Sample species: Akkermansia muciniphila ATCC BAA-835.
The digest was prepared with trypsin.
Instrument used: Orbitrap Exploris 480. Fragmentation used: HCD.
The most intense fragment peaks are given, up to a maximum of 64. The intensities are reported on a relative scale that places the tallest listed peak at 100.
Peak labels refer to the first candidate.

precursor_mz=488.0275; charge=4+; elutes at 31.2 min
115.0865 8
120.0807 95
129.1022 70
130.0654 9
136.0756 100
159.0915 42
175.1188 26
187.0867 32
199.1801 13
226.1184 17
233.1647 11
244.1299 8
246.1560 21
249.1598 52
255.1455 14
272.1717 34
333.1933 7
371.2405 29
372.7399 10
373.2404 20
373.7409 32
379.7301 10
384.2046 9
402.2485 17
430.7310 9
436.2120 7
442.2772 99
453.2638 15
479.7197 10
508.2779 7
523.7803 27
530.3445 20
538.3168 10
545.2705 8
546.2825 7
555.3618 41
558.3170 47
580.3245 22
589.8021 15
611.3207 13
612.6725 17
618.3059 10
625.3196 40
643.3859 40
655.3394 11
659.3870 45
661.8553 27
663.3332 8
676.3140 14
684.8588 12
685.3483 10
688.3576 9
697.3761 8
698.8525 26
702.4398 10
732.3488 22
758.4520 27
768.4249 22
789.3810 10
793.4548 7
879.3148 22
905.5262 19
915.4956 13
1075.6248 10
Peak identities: y(1) +R = 175.1188; y(3) +LN = 402.2485; y(4) +K = 530.3445; y(5) +E = 659.3870; y(6) +V = 758.4520; y(6)²⁺ = 379.7301; y(7) +F = 905.5262; y(7)²⁺ = 453.2638; y(9) +GL = 1075.6248; y(9)²⁺ = 538.3168; y(11)²⁺ +PL = 643.3859; y(14)²⁺ +GDK = 793.4548; y(15)³⁺ +S = 558.3170; y(16)³⁺ +Y = 612.6725; a(2) = 249.1598; immonium F = 120.0807; immonium Y = 136.0756
Best candidate: LYSGDKPLGLFVEKLNR - 0.99
Modified residues: none
Calculated mass: 1948.0782 Da
Precursor error: +1.4 ppm
Matched intensity: 38%
Bonds covered: 11 of 16
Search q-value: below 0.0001
Source protein: Type I restriction enzyme endonuclease subunit (Amuc_1913, B2UNL0)
Residues: 739-755
Protein's organism: Akkermansia muciniphila
Precursor neutral mass: 1948.081 Da